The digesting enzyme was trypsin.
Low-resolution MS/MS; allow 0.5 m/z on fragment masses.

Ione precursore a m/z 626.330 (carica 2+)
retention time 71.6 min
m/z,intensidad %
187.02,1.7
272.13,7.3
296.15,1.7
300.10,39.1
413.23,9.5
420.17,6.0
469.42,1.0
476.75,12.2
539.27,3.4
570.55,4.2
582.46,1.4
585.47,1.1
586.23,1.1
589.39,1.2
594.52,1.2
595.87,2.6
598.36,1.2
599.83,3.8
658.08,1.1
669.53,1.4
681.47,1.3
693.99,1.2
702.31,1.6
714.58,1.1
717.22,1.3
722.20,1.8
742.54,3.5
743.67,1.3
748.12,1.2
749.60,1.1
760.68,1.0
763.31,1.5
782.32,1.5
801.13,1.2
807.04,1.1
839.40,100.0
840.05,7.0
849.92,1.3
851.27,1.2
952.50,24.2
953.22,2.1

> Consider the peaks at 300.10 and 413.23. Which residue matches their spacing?
Subtraction gives 113.13, which matches the residue mass of leucine or isoleucine (L/I) (113.08).

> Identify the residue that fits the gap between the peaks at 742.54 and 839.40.
They sit 96.86 apart, and that matches proline (P) (residue mass 97.05).

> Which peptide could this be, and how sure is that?
1. IWIPD[+57.0215]TFFR (fairly high, 90%)

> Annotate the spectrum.
272.13 → a2
300.10 → b2
413.23 → b3
420.17 → y6 2+
476.75 → y7 2+
742.54 → y5
743.67 → y5 isotope
839.40 → y6
952.50 → y7

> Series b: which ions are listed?
b2 and b3.

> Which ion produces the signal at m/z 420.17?
m/z: 420.17 | Ion: y6 2+ | Description: the last 6 residues (PDTFFR), charge 2+